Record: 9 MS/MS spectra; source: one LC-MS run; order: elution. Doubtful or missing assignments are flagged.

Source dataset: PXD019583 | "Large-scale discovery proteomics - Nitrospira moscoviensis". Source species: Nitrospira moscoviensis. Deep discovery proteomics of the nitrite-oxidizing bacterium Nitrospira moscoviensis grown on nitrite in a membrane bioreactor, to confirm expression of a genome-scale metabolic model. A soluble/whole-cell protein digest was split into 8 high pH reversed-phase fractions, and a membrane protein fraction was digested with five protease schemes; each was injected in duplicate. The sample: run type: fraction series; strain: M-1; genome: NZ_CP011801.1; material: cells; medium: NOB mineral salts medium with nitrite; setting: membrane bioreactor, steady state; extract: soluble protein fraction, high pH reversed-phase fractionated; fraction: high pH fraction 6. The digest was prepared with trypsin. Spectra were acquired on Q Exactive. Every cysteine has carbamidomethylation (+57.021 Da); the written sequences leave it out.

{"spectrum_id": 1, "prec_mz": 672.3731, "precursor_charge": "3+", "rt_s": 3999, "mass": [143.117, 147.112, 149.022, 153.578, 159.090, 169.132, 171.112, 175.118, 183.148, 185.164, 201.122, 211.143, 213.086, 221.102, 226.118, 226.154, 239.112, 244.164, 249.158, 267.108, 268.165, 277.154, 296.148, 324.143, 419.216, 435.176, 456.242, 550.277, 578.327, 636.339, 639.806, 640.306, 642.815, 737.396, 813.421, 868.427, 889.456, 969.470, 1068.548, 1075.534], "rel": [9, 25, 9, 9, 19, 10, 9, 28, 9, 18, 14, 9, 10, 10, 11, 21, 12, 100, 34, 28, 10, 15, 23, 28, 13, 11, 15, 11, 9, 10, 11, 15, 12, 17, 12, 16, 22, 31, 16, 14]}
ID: HWLNKPGLGLVETLPDPK with an M+1 precursor (prob. 0.60); alternatively anything else (prob. 0.40)
Precursor neutral mass: 2014.097 Da (M+1 peak)
Fragment annotation: {"y1": 147.11, "y2": 244.16, "y4": 456.24, "b2": 324.14, "y2-H2O": 226.15, "b3-H2O": 419.22, "a2": 296.15, "int. PGL": 268.17, "immonium W": 159.09}

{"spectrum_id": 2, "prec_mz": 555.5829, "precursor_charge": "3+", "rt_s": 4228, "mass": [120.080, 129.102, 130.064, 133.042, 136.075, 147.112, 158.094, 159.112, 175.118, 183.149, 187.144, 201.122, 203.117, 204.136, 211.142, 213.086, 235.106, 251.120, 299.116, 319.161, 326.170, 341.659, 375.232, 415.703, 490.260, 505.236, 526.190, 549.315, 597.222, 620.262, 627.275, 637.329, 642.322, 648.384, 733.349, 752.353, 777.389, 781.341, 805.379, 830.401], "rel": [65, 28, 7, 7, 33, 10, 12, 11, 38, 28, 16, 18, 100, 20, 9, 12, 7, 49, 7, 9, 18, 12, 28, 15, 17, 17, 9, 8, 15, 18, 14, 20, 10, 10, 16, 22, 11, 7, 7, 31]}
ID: CPMHALAMDFDSLR with an M+1 precursor (prob. 0.99)
Modified residues: only the fixed ones
Explained intensity: 31%
Bonds covered: 8 of 13
Precursor neutral mass: 1663.727 Da (M+1 peak)
Fragment annotation: {"y1": 175.12, "y3": 375.23, "y4": 490.26, "y5": 637.33, "y6": 752.35, "b4": 526.19, "b5": 597.22, "b5++": 299.12, "b7": 781.34, "y1-NH3": 158.09, "a1": 133.04, "immonium F": 120.08}

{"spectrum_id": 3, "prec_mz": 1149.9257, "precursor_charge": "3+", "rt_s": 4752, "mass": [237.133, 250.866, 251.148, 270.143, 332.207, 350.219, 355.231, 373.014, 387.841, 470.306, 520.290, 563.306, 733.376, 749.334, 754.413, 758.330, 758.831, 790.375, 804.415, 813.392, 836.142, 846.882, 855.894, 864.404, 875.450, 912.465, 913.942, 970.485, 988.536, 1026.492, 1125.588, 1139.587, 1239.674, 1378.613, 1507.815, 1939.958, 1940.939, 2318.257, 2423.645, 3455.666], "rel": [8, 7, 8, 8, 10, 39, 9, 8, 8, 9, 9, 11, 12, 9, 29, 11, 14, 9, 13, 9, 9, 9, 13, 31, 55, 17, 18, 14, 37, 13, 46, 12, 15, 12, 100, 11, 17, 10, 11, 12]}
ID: LVHPNDHVNLGQSSNDVIPTAIHIAASETIQR with an M+1 precursor (prob. 0.90)
Modified residues: none
Explained intensity: 73%
Bonds covered: 13 of 31
Precursor neutral mass: 3446.755 Da (M+1 peak)
Fragment annotation: {"y6": 733.38, "y7": 804.42, "y8": 875.45, "y9": 988.54, "y10": 1125.59, "y10++": 563.31, "y14": 1507.82, "y14++": 754.41, "b3": 350.22, "b7": 813.39, "b8": 912.47, "b9": 1026.49, "b10": 1139.59, "b16++": 864.40, "b17++": 913.94, "b18": 1939.96, "b18++": 970.49, "b3-H2O": 332.21, "b16-NH3++": 855.89, "int. VH": 237.13, "int. IH": 251.15, "int. PTA": 270.14}

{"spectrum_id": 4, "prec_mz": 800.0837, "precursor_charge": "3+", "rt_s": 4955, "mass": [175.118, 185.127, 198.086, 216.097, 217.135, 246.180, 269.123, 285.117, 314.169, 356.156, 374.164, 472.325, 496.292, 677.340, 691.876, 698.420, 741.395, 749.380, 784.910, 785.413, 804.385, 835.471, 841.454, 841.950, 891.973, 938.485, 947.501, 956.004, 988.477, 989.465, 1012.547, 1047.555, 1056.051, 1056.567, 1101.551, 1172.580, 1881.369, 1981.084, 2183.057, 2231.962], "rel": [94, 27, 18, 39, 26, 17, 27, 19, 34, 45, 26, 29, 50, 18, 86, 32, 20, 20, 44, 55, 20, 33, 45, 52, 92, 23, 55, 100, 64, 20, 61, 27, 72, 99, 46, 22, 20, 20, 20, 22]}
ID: ASQSLQTLADYLDRHPEALIR with an M+1 precursor (prob. 0.99)
Modified residues: none
Explained intensity: 71%
Bonds covered: 13 of 20
Precursor neutral mass: 2397.229 Da (M+1 peak)
Fragment annotation: {"y1": 175.12, "y4": 472.33, "y6": 698.42, "y7": 835.47, "y8++": 496.29, "y11++": 691.88, "y12++": 749.38, "y13++": 784.91, "y14++": 841.45, "y15++": 891.97, "y16++": 956.00, "y17++": 1012.55, "y18++": 1056.05, "b4": 374.16, "y16-NH3++": 947.50, "y18-NH3++": 1047.56, "b3-H2O": 269.12, "b4-H2O": 356.16, "int. LA": 185.13, "int. SQ-H2O": 198.09, "int. SQ": 216.10, "int. EAL": 314.17, "y13++ isotope": 785.41, "y14++ isotope": 841.95}

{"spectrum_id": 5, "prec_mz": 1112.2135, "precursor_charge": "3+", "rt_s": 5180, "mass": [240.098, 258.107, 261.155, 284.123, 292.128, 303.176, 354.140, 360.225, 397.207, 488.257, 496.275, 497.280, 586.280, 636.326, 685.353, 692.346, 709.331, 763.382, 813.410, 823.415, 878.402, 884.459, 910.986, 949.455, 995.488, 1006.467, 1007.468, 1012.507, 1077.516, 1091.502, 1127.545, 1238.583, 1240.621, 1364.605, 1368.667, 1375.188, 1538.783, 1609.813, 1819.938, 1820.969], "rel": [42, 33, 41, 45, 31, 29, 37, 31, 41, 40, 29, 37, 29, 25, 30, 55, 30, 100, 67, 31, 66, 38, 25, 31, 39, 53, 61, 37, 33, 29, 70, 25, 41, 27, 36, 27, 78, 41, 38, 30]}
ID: TIEQNPADLVASDCPLAGLQLDQAGASTHVGGK with an M+1 precursor (prob. 0.90)
Modified residues: only the fixed ones
Explained intensity: 52%
Bonds covered: 14 of 32
Precursor neutral mass: 3333.619 Da (M+1 peak)
Fragment annotation: {"y3": 261.16, "y4": 360.23, "y5": 497.28, "y7": 685.35, "y9": 813.41, "y10": 884.46, "y11": 1012.51, "y12": 1127.55, "y13": 1240.62, "y14": 1368.67, "y16": 1538.78, "y17": 1609.81, "y19": 1819.94, "b5": 586.28, "y11-NH3": 995.49, "int. EQ-H2O": 240.10, "int. EQ": 258.11, "int. PAD": 284.12, "int. PADL": 397.21, "int. PADLV": 496.28}

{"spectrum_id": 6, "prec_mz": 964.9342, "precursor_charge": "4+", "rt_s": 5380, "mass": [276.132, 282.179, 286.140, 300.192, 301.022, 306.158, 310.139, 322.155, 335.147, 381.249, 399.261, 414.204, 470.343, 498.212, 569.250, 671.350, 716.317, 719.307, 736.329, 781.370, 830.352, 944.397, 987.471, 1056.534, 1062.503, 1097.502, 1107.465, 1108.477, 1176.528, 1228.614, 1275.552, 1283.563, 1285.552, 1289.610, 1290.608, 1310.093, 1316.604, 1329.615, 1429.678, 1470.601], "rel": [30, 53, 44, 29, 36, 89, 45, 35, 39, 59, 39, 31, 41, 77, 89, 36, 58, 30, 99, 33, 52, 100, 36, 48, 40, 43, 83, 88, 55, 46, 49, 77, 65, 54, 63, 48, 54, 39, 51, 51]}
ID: LAEEGTYHQFIPHTDRLDYVCAMYNNFAYCR with an M+2 precursor (prob. 0.90)
Modified residues: only the fixed ones
Explained intensity: 41%
Bonds covered: 10 of 30
Precursor neutral mass: 3855.708 Da (M+2 peak)
Fragment annotation: {"y2": 335.15, "y3": 498.21, "y4": 569.25, "y5": 716.32, "y6": 830.35, "y7": 944.40, "y8": 1107.47, "y20++": 1283.56, "b10": 1176.53, "b11": 1289.61, "b18++": 1062.50, "y8 isotope": 1108.48, "b11 isotope": 1290.61}

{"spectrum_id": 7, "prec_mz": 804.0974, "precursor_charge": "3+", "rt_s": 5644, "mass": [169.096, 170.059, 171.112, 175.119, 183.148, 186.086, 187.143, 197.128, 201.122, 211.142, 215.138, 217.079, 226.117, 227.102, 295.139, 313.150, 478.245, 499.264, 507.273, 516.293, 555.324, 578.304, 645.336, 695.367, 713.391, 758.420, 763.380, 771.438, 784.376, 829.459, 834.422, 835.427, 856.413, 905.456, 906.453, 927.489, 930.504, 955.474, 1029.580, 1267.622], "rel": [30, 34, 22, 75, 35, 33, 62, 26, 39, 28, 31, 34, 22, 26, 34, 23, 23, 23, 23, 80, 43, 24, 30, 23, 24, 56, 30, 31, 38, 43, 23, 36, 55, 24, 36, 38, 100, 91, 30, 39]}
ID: EDRVEVQVPASGLVTALEPIMR with an M+1 precursor (prob. 0.90)
Modified residues: none
Explained intensity: 62%
Bonds covered: 10 of 21
Precursor neutral mass: 2409.270 Da (M+1 peak)
Fragment annotation: {"y1": 175.12, "y4": 516.29, "y5": 645.34, "y6": 758.42, "y7": 829.46, "y8": 930.50, "y9": 1029.58, "b7": 856.41, "b8": 955.47, "b8++": 478.25, "b12": 1267.62, "y4-NH3": 499.26, "a2": 217.08, "a8": 927.49, "int. PA": 169.10, "int. GL": 171.11, "int. PI-CO": 183.15, "int. VP": 197.13, "int. VT": 201.12, "int. PI": 211.14, "int. EP": 227.10, "int. PASG": 313.15}

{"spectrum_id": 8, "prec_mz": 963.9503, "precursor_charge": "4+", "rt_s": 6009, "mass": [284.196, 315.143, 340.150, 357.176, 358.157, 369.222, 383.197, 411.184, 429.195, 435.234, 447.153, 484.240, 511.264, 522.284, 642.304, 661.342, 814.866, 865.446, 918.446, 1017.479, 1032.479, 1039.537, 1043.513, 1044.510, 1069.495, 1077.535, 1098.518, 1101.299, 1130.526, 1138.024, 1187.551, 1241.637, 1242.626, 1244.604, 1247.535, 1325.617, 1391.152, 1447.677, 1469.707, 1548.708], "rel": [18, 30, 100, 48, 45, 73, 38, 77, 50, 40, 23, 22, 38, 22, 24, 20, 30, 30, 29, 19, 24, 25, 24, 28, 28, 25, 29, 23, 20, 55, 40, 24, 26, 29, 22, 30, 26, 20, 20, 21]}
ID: EIDAMPVWQ(+0.98)MYLVHFQDYDLDTTHQICRTPK with an M+1 precursor (prob. 0.45); alternatively EIDAMPVWQMYLVHFQDYDLDTTHQICRTPK with an M+2 precursor (prob. 0.45)
A deamidated peptide is hard to tell from a heavier isotope of the unmodified one.
Precursor neutral mass: 3851.772 Da (M+1 peak)
Fragment annotation (best match): {"y5": 661.34, "y8": 1039.54, "y10": 1241.64, "y17++": 1069.50, "y18++": 1138.02, "y19++": 1187.55, "y21++": 1325.62, "y22++": 1391.15, "y24++": 1548.71, "b3": 358.16, "b4": 429.20, "y8-H2O++": 511.26, "b3-H2O": 340.15, "b4-H2O": 411.18}

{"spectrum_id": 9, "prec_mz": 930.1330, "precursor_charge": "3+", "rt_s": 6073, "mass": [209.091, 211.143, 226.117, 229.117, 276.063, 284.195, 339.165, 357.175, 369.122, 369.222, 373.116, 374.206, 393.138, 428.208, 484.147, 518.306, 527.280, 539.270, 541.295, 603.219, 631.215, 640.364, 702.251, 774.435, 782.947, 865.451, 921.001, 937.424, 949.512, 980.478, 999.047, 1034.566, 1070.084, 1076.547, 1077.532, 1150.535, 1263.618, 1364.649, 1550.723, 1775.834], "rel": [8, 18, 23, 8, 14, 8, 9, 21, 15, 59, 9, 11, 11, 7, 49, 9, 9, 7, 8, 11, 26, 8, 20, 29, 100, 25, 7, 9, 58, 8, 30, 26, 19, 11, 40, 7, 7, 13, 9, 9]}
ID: EPCDFAAVGFEPPGVINALERPFVR with an M+1 precursor (prob. 0.90)
Modified residues: only the fixed ones
Explained intensity: 54%
Bonds covered: 7 of 24
Precursor neutral mass: 2787.377 Da (M+1 peak)
Fragment annotation: {"y4": 518.31, "y14++": 782.95, "y16++": 921.00, "y17++": 949.51, "y18++": 999.05, "y19++": 1034.57, "y20++": 1070.08, "y14-NH3++": 774.44, "b2-H2O": 209.09, "b3-H2O": 369.12, "b4-H2O": 484.15, "b5-H2O": 631.22, "b6-H2O": 702.25, "int. CD": 276.06, "int. PCD": 373.12}